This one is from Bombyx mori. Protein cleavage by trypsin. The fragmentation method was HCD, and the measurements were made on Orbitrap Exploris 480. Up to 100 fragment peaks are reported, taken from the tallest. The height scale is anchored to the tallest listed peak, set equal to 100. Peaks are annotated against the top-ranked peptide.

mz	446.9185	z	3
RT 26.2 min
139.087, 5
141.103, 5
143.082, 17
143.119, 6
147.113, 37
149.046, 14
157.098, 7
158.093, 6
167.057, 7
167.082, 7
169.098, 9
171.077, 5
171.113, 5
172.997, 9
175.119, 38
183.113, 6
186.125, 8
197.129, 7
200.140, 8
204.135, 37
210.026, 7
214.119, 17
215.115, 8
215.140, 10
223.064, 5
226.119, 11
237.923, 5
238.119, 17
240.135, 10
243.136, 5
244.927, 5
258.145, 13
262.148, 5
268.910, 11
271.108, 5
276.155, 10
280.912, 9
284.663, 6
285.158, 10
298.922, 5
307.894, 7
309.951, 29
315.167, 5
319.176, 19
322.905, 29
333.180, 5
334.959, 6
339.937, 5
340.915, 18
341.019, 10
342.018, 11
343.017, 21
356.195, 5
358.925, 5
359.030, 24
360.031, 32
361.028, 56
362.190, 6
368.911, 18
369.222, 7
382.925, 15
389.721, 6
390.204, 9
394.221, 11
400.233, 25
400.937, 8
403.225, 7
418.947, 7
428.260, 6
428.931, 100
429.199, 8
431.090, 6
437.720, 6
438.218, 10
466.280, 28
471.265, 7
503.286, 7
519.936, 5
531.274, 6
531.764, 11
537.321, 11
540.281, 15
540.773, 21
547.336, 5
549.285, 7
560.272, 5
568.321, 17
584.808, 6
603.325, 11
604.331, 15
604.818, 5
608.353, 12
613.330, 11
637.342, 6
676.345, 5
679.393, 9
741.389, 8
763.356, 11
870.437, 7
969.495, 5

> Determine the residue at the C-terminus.
That is lysine (K).

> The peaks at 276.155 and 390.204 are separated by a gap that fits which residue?
The gap equals 114.049 and corresponds to asparagine (N), which has a residue mass of 114.043.

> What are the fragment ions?
y1 (147.113); y4-H2O++ (243.136); y2-H2O (258.145); y2 (276.155); y6-H2O++ (362.190); y3 (390.204); b8-H2O++ (466.280); y4 (503.286); y9-H2O++ (540.281); y9-NH3++ (540.773); y9++ (549.285); y5 (604.331); y10-NH3++ (604.818); y10++ (613.330); y6 (741.389); y7 (870.437); y8 (969.495)

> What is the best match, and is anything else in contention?
LKQVEHTLNEK
Est. probability: 99%

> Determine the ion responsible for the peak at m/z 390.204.
The signal at m/z 390.204 is annotated y3: the last 3 residues (NEK), charge 1+.

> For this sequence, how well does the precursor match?
A theoretical m/z of 446.9174 puts the error at +2.5 ppm.

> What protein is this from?
cAMP-dependent protein kinase (100101210, A5JNM1), residues 85 to 95.